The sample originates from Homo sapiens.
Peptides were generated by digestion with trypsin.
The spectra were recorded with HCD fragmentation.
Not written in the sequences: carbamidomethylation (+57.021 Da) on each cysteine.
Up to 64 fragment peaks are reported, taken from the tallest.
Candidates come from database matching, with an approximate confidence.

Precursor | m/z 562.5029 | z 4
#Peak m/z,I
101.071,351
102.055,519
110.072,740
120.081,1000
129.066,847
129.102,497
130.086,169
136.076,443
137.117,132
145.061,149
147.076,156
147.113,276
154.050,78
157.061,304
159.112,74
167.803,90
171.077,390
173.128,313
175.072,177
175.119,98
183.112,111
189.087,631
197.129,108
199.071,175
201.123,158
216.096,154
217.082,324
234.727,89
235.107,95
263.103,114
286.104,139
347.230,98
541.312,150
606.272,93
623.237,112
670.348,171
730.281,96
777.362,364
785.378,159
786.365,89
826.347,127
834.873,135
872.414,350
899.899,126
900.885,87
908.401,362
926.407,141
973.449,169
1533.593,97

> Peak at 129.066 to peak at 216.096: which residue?
Gap: 87.030 | Match: serine (S) | Residue mass: 87.032

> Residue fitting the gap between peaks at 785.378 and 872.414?
Observed difference: 87.036. Matching residue: serine (S). Residue mass: 87.032.

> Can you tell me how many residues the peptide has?
It contains 21 residues.

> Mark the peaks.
[(147.113, "y1 +K"), (347.230, "y3 +SL"), (541.312, "y5 +GH"), (670.348, "y6 +E"), (785.378, "y7 +N(deam)"), (872.414, "y8 +S"), (973.449, "y9 +T"), (777.362, "y14++"), (834.873, "y15++ +D"), (908.401, "y16++ +F"), (129.066, "b2 +AG"), (216.096, "b3 +S"), (129.102, "y1-H2O"), (130.086, "y1-NH3"), (826.347, "y15-NH3++"), (899.899, "y16-NH3++"), (101.071, "a2"), (145.061, "internal-GS"), (147.076, "internal-SS-CO"), (157.061, "internal-SS-H2O"), (171.077, "internal-TS-H2O"), (173.128, "internal-SL-CO"), (175.072, "internal-SS"), (183.112, "internal-SL-H2O"), (189.087, "internal-TS"), (199.071, "internal-SE-H2O"), (201.123, "internal-SL"), (217.082, "internal-SE"), (235.107, "internal-FD-CO"), (263.103, "internal-FD"), (102.055, "imm. E"), (110.072, "imm. H"), (120.081, "imm. F")]

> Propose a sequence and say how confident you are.
#1 AGSSEFDSEHNLTSN(deam)EGHSLK (confidence 0.99)

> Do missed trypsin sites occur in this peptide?
None present.